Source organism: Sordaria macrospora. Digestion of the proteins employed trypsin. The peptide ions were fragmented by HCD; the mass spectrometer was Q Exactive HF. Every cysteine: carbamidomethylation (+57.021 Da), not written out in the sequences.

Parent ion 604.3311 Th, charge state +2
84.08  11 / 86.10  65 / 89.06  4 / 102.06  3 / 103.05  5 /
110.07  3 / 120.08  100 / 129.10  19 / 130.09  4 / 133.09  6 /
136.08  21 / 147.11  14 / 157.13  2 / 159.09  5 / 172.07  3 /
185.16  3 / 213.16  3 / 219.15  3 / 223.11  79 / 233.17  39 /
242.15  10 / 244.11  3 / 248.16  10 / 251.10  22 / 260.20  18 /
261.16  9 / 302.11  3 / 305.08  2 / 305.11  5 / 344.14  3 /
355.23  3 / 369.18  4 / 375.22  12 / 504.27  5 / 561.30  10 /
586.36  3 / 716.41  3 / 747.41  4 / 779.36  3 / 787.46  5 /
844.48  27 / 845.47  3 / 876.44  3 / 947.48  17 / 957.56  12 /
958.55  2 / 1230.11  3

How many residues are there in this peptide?
11 residues in total.

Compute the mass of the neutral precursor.
Computed: 1206.648 Da. Method: (m/z − 1.00728) × 2.

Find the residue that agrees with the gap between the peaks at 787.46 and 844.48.
The distance between the peaks is 57.02, which fits the residue mass of glycine (G), 57.02.

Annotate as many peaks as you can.
147.11 is y1 +K | 260.20 is y2 +L | 375.22 is y3 +D | 504.27 is y4 +E | 716.41 is y6 +LV | 787.46 is y7 +A | 844.48 is y8 +G | 957.56 is y9 +I | 251.10 is b2 +SY | 129.10 is y1-H2O | 130.09 is y1-NH3 | 223.11 is a2 | 185.16 is internal LV-CO | 213.16 is internal LV | 242.15 is internal IGA | 344.14 is internal VED | 355.23 is internal IGAL | 84.08 is immonium K-NH3 | 86.10 is immonium L/I | 102.06 is immonium E | 136.08 is immonium Y

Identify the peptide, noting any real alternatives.
* SYIGALVEDLK - high, 99%

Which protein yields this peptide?
Exocyst complex component Sec10 (SMACR_02777, A0A8S9A1X8), residues 409 to 419.

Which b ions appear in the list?
b2.

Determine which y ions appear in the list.
y1, y2, y3, y4, y6, y7, y8 and y9.